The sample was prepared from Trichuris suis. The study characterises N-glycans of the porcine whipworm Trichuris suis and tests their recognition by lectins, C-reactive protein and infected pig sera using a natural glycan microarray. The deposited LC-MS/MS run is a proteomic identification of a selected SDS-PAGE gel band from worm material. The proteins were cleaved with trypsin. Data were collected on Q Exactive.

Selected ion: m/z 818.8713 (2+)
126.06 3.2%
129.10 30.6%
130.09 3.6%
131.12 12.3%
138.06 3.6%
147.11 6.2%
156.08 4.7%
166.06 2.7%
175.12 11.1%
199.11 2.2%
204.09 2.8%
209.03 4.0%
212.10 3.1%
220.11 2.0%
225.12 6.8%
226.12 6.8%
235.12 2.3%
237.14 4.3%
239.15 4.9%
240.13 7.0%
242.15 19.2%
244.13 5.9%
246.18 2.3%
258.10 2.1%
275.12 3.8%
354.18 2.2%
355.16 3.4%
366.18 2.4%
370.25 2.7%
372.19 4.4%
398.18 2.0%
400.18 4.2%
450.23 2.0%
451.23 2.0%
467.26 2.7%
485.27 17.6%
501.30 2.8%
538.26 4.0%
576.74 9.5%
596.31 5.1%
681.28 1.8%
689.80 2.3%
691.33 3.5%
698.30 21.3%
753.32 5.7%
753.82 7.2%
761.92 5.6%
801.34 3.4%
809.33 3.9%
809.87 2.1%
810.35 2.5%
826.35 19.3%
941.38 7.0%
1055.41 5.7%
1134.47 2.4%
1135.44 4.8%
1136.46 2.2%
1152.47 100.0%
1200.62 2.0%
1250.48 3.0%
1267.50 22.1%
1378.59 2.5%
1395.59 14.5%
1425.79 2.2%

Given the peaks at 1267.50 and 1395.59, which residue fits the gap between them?
Subtraction gives 128.09, which matches the residue mass of lysine (K) (128.09).

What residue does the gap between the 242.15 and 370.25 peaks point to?
The gap equals 128.10 and corresponds to lysine (K), which has a residue mass of 128.09.

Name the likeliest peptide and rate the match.
IQKDPNDQC(+57.02)SFER
Confidence in the match: 0.99
Could also be: nothing close

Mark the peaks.
175.12 y1 +R | 451.23 y3 +FE | 538.26 y4 +S | 698.30 y5 +C(+57.02) | 826.35 y6 +Q | 941.38 y7 +D | 1152.47 y9 +PN | 576.74 y9^2 | 1267.50 y10 +D | 1395.59 y11 +K | 242.15 b2 +IQ | 370.25 b3 +K | 485.27 b4 +D | 809.33 y6-NH3 | 1134.47 y9-H2O | 1135.44 y9-NH3 | 1250.48 y10-NH3 | 753.32 y12-H2O^2 | 753.82 y12-NH3^2 | 225.12 b2-NH3 | 467.26 b4-H2O | 809.87 p-H2O^2 | 810.35 p-NH3^2 | 212.10 internal PN | 244.13 internal KD | 372.19 internal QKD

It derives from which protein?
Aspartyl aminopeptidase (M514_06075, A0A085NKB6), residues 307 to 319 (not unique: other genes encoding it, 1).